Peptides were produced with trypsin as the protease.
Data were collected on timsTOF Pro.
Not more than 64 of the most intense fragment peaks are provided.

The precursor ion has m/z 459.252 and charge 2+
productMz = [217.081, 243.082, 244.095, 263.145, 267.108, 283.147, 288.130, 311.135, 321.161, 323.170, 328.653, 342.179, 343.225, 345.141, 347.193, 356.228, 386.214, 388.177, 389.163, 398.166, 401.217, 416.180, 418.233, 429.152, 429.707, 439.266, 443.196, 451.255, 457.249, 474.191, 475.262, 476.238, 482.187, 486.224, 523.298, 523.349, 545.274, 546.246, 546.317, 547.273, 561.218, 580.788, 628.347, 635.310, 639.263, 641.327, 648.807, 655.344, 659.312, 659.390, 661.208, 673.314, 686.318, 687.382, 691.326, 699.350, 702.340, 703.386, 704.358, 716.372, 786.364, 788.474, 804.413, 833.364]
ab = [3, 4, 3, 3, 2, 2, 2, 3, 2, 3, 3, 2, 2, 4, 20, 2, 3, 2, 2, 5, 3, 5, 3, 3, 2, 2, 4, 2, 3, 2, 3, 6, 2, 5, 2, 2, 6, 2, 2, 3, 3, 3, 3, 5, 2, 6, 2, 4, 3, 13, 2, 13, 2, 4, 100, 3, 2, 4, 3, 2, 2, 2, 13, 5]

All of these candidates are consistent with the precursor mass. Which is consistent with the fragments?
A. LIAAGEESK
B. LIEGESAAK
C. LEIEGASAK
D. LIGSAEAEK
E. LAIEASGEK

D; LIGSAEAEK. Matches (b and y ions) = 2 for A, 2 for B, 1 for C, 5 for D and 1 for E.

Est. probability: 0.99
Fragment ions: 345.141 int. GSAE, 347.193 y3, 476.238 y4, 547.273 y5, 673.314 y7-H2O, 691.326 y7, 804.413 y8